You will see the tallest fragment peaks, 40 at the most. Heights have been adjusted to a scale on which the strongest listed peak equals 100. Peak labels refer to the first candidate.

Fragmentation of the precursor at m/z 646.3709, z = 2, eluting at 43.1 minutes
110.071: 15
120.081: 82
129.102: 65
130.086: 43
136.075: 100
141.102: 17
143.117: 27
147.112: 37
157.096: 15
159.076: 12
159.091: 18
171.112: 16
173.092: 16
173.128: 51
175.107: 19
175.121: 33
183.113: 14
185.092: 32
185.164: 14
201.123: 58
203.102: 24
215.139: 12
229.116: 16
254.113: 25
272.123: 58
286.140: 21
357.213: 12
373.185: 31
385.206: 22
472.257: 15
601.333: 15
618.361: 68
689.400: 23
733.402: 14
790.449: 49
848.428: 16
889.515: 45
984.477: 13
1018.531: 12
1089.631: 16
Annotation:
y1+	147.11
y5+	618.36
y6+	689.40
y7+	790.45
y8+	889.52
y10+	1089.63
b2+	203.10
y1-H2O+	129.10
y1-NH3+	130.09
y3-NH3+	357.21
y5-NH3+	601.33
b2-H2O+	185.09
b3-H2O+	272.12
b4-H2O+	385.21
a2+	175.11
int(TA)	173.09
int(SI-CO)	173.13
int(SI-H2O)	183.11
int(SI)	201.12
int(PFQ)	373.19
int(PFQV)	472.26
imm(F)	120.08
Peptide: TTSIVTAPFQVK (0.99)
Modifications: none | Chemical formula: C59H98N14O18 | Calculated mass: 1290.7184 Da | Precursor error: +6.9 ppm | Explained intensity: 67% | Bonds covered: 6 of 11 | Measured neutral mass: 1290.727 Da | Order not shown by the fragments: S3-I4, P8-V11

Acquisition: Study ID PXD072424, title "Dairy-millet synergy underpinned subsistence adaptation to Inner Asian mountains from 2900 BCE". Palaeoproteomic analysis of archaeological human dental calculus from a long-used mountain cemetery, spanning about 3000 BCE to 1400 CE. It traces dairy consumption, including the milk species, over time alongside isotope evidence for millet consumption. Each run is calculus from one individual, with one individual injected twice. Conditions of this sample: organism: Homo sapiens; material: dental calculus; extract: EDTA demineralization, FASP tryptic digest. Digestion enzyme: trypsin. Instrument = Q Exactive HF.